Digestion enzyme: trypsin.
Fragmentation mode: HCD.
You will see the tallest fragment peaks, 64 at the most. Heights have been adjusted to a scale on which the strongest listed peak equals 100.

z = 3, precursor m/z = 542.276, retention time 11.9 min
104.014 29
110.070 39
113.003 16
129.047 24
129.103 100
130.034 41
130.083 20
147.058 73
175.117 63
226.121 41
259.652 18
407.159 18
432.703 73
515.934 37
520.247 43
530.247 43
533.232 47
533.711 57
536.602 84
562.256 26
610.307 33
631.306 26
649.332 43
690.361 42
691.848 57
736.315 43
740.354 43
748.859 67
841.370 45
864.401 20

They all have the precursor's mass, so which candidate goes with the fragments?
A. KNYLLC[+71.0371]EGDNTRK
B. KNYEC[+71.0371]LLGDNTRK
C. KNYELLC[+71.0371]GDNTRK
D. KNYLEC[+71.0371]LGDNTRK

C - KNYELLC[+71.0371]GDNTRK.

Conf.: very likely
Fragment annotation: 259.652 y(4)++; 690.361 y(6); 864.401 y(7); 432.703 y(7)++; 610.307 y(10)++; 691.848 y(11)++; 748.859 y(12)++; 129.103 y(1)-H2O; 740.354 y(12)-NH3++; 226.121 b(2)-NH3; 631.306 b(5)-NH3; 536.602 precursor-NH3+++; 407.159 internal NYE